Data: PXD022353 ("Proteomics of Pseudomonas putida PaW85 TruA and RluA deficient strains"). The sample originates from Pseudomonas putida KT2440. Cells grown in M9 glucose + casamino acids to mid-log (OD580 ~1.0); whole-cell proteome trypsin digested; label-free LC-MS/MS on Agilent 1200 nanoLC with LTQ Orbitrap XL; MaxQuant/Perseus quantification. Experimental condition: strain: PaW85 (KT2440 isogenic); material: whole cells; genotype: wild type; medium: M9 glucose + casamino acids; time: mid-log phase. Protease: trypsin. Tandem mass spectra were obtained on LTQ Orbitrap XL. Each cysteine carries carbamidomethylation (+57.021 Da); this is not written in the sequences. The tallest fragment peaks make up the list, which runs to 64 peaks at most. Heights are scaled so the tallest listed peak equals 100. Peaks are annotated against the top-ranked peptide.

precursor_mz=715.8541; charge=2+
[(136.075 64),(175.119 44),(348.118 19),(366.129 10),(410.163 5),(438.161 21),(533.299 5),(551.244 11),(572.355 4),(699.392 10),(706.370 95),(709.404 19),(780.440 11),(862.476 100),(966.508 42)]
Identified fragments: y1 (175.119); y5 (572.355); y6 (709.404); y7 (780.440); y9 (966.508); y10 2+ (533.299); b3 (366.129); b3-H2O (348.118); imm Y (136.075)
ID: DSYVDAAHLNLGR
Posterior probability: 99%
Runners-up: none
Mods: none; Intensity explained: 47%; Cleavages seen: 6 of 12; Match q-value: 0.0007; Protein: Conserved hypothetical TPR repeat protein (PP_0725, Q88PX3); Protein's organism: Pseudomonas putida; Measured neutral mass: 1429.694 Da; Stretches of unproven order: D1-Y3, D5-A6, L9-G12